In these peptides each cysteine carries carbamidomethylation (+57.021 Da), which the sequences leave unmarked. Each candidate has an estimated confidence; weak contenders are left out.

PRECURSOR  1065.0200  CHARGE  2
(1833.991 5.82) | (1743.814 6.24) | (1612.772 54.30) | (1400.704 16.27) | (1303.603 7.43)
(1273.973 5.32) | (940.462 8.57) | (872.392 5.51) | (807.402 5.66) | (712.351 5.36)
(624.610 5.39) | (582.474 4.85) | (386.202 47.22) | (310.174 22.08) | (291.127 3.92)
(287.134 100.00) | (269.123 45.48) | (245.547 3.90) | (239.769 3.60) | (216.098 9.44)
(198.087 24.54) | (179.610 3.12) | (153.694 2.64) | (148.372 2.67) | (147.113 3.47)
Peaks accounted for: 147.113 -> y1 +K, 310.174 -> y2 +Y, 712.351 -> y6, 940.462 -> y8 +DI, 1400.704 -> y12, 1612.772 -> y14 +PD, 1743.814 -> y15 +M, 216.098 -> b2 +[Carbamyl]-AT, 287.134 -> b3 +A, 386.202 -> b4 +V, 198.087 -> b2-H2O, 269.123 -> b3-H2O
Shortlist:
1) [Carbamyl]-ATAVMPDGQFKDISLSDYK - 0.90
Calculated mass: 2128.0147 Da
Share of listed intensity explained: 85%
Bond coverage: 9 of 18
Measured neutral mass: 2128.025 Da
Residues whose order the peaks leave open: A1-T2, P6-D7, G8-K11, D12-I13, S14-D17

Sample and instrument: Biological source: Homo sapiens. Recorded for this sample: material: cultured cells; fraction: HILIC fraction 11. Proteins were digested with trypsin. Fragmentation was carried out by HCD.